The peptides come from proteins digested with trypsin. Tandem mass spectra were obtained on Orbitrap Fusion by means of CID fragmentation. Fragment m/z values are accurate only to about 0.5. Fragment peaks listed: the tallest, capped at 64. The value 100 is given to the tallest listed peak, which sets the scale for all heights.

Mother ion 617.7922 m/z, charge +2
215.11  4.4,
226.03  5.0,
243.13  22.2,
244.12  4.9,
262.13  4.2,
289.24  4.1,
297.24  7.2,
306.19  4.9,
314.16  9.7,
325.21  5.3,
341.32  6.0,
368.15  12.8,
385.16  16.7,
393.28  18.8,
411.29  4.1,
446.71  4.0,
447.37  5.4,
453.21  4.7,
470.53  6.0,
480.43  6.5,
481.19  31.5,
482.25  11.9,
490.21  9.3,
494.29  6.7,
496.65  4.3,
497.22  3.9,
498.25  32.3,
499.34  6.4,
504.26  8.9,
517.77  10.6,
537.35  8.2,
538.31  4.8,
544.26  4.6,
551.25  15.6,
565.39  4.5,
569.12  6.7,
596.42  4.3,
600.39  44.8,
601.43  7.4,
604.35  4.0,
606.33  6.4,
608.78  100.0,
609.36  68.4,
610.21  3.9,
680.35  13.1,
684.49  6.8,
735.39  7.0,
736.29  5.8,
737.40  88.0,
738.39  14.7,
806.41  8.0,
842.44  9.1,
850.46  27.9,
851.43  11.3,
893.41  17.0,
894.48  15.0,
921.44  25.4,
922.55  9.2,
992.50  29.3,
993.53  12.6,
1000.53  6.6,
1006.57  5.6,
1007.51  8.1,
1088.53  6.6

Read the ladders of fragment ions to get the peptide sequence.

Since the precursor at m/z 617.7922 has charge 2+, its neutral mass is 1233.570 Da.

From the C-terminus, the y series, with water plus one proton (19.018) as its origin:
y2 306.19: +287.17 = perhaps M + R, or T + W (order unknown)
y3 393.28: +87.09 = S
y4 494.29: +101.01 = T
y5 551.25: +56.96 = G
y6 680.35: +129.10 = E
y7 737.40: +57.05 = G
y8 850.46: +113.06 = L/I
y9 921.44: +70.98 = A
y10 992.50: +71.06 = A
Delta mass, final y ion to intact peptide (MH+): 242.08 = perhaps E + L/I, or K/Q + N (order unknown)

Stepping through the b ions from the N-terminus, beginning from a proton (1.007):
b? 243.13: +242.12 = perhaps E + L/I, or K/Q + N (order unknown)
b? 314.16: +71.03 = A
b? 385.16: +71.00 = A
b? 498.25: +113.09 = L/I
b? 684.49: +186.24 = perhaps W, or A + D, or E + G, or S + V (order unknown)
b? 842.44: +157.95 = perhaps A + S, or G + T (order unknown)
Mass difference, last b ion to MH+ minus H2O: 374.13 = an unresolved gap

From these steps alone: (242.12 Da)AALGEGTS(287.17 Da). Any L could be I.

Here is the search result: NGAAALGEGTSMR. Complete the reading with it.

242.12 Da is NGA, whose residues add up to 242.102.
287.17 Da is MR, whose residues add up to 287.142.
Total: 1233.577 Da calculated, 1233.570 Da from the precursor.

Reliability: 99%
Explained peaks:
- 306.19: y(2)
- 393.28: y(3)
- 494.29: y(4)
- 551.25: y(5)
- 680.35: y(6)
- 737.40: y(7)
- 850.46: y(8)
- 921.44: y(9)
- 992.50: y(10)
- 243.13: b(3)
- 314.16: b(4)
- 385.16: b(5)
- 498.25: b(6)
- 684.49: b(8)
- 842.44: b(10)
- 289.24: y(2)-NH3
- 226.03: b(3)-NH3
- 297.24: b(4)-NH3
- 368.15: b(5)-NH3
- 481.19: b(6)-NH3
- 537.35: b(7)-H2O
- 215.11: a(3)
- 608.78: parent-H2O 2+
- 482.25: b(6)-NH3 iso1
- 499.34: b(6) iso1
- 738.39: y(7) iso1
- 851.43: y(8) iso1
- 922.55: y(9) iso1
- 993.53: y(10) iso1